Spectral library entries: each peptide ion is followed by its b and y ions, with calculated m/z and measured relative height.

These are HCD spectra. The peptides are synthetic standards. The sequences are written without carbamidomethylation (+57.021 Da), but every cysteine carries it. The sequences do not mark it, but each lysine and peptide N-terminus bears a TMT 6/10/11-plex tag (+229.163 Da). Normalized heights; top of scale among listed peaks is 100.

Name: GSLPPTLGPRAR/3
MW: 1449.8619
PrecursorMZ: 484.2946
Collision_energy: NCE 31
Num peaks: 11
175.12 25 y1
246.16 4 y2
250.16 3 y4²⁺
278.67 5 y5²⁺
287.19 3 b1
335.21 5 y6²⁺
374.22 31 b2
385.74 1 y7²⁺
434.26 12 y8²⁺
482.79 36 y9²⁺
487.31 100 b3

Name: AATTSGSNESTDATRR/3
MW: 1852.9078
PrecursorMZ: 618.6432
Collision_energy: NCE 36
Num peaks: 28
166.11 2 y2²⁺
175.12 29 y1
216.64 2 y3²⁺
252.16 100 y4²⁺
301.21 10 b1
309.67 6 y5²⁺
360.19 7 y6²⁺
372.24 7 b2
403.71 33 y7²⁺
473.29 12 b3
503.30 10 y4
525.25 12 y9²⁺
568.77 3 y10²⁺
574.34 16 b4
597.28 3 y11²⁺
640.79 4 y12²⁺
661.37 15 b5
718.39 18 b6
719.38 7 y6
741.84 7 y14²⁺
777.36 11 y15²⁺
805.43 12 b7
806.41 9 y7
840.41 23 b15²⁺
919.47 10 b8
1048.51 8 b9
1049.50 4 y9
1351.62 6 b12

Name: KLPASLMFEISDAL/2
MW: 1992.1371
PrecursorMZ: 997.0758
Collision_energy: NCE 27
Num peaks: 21
203.14 2 y2
405.20 2 y4
518.28 3 y5
587.43 5 b1
600.38 14 b7²⁺
647.32 2 y6
673.92 18 b8²⁺
700.51 9 b2
738.44 90 b9²⁺
794.98 77 b10²⁺
838.50 35 b11²⁺
868.60 3 b4
896.01 100 b12²⁺
931.53 73 b13²⁺
955.63 2 b5
1068.72 4 b6
1199.76 5 b7
1293.64 2 y12
1346.83 4 b8
1475.87 4 b9
1588.95 1 b10

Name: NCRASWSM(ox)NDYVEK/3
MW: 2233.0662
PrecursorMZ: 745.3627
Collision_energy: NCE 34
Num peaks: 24
330.68 15 b3²⁺
344.21 10 b1
366.19 5 b4²⁺
376.28 75 y1
409.71 10 b5²⁺
502.75 10 b6²⁺
504.24 5 b2
505.32 100 y2
546.27 17 b7²⁺
604.39 68 y3
619.78 8 b8²⁺
660.34 5 b3
676.81 7 b9²⁺
731.38 5 b4
734.32 58 b10²⁺
767.45 95 y4
815.85 8 b11²⁺
818.41 3 b5
865.38 5 b12²⁺
882.48 17 y5
929.91 3 b13²⁺
996.52 12 y6
1004.49 3 b6
1091.53 5 b7

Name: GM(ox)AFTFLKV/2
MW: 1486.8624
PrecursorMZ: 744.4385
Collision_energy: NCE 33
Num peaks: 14
287.19 24 b1
434.23 22 b2
475.34 56 y2
505.26 19 b3
588.43 34 y3
652.33 21 b4
685.90 100 b8²⁺
735.50 49 y4
753.38 19 b5
836.54 32 y5
900.45 14 b6
983.61 30 y6
1013.53 15 b7
1054.65 26 y7